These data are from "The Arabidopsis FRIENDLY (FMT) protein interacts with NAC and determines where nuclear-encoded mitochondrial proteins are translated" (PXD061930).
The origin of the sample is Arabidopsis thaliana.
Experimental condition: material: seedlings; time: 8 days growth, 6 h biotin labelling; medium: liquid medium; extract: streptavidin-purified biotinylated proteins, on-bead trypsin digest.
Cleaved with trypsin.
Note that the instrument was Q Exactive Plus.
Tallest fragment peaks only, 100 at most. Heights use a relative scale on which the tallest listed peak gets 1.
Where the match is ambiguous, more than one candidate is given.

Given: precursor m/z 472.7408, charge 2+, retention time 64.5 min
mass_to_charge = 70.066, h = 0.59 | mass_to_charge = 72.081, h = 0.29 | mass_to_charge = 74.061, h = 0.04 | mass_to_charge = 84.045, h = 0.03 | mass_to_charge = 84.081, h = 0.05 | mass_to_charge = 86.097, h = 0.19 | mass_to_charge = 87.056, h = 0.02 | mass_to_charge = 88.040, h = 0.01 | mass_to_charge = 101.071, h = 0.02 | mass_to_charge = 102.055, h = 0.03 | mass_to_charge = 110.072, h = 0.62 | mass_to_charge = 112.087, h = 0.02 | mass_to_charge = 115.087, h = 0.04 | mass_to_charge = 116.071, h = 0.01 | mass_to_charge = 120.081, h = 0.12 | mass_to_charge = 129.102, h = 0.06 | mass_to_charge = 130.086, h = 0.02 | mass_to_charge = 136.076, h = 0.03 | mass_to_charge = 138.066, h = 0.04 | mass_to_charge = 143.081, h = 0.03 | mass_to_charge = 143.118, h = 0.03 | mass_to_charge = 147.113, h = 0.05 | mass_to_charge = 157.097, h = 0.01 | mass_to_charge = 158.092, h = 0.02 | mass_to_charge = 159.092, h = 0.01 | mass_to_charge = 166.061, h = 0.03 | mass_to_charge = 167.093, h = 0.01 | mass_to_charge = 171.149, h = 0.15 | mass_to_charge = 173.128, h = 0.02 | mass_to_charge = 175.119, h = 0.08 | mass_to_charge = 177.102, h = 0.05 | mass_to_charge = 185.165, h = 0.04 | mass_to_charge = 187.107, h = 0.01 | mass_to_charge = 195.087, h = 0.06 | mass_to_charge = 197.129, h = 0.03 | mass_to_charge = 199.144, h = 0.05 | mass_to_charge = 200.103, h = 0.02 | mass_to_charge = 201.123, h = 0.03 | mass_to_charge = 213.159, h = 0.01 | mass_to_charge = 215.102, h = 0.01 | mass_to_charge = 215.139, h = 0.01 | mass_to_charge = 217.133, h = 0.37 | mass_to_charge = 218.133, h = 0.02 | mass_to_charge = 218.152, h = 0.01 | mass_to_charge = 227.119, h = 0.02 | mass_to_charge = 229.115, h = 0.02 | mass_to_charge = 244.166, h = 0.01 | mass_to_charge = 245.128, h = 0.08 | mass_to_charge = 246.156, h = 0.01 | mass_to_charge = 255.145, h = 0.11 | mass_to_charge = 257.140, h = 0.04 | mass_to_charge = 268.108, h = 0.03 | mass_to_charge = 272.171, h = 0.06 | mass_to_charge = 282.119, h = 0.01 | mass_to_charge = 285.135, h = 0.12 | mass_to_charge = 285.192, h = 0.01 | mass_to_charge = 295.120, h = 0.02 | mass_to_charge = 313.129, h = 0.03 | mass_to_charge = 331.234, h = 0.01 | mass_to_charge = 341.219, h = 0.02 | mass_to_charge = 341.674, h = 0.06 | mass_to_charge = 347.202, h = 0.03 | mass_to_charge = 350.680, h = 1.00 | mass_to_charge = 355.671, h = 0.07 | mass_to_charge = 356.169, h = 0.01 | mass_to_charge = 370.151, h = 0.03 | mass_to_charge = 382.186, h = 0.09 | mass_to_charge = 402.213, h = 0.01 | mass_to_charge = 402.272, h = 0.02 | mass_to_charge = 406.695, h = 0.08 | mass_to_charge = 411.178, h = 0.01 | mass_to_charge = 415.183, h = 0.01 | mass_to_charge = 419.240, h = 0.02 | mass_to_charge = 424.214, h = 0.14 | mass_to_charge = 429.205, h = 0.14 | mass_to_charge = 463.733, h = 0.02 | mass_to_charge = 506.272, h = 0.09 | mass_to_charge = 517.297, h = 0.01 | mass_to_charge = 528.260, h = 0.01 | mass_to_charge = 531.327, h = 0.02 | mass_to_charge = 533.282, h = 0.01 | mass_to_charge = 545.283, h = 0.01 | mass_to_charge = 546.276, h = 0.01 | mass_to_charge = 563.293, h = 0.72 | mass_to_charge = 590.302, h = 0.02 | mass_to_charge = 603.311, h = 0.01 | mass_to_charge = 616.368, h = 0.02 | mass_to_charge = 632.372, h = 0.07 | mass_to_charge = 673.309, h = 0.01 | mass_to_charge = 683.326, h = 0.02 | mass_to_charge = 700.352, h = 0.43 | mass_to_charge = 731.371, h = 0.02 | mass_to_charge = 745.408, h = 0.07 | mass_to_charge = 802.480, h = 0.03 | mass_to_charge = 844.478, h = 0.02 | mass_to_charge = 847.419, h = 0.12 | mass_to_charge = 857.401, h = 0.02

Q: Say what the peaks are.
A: 175.12 = y1; 272.17 = y2; 419.24 = y3; 506.27 = y4; 563.29 = y5; 700.35 = y6; 350.68 = y6^2; 847.42 = y7; 424.21 = y7^2; 245.13 = b2; 382.19 = b3; 673.31 = b6; 158.09 = y1-NH3; 255.15 = y2-NH3; 402.21 = y3-NH3; 545.28 = y5-H2O; 683.33 = y6-NH3; 341.67 = y6-H2O^2; 227.12 = b2-H2O; 217.13 = a2; 463.73 = prec-H2O^2; 167.09 = internal-HG-CO; 195.09 = internal-HG; 257.14 = internal-FH-CO; 282.12 = internal-HGS; 285.14 = internal-FH; 70.07 = imm P; 110.07 = imm H; 112.09 = imm R-NH3; 120.08 = imm F

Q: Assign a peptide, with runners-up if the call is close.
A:
- PFHGSFPR (99%)

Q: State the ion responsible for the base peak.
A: Assignment for m/z 350.680: y6^2, i.e. the last 6 residues (HGSFPR), charge 2+.

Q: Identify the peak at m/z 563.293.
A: m/z 563.293 represents y5, namely the last 5 residues (GSFPR), charge 1+.

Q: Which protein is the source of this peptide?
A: Acetyl-CoA carboxylase 1 (ACC1, Q38970), residues 756 to 763 (not unique: other genes encoding it, 3).

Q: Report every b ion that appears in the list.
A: b2, b3 and b6.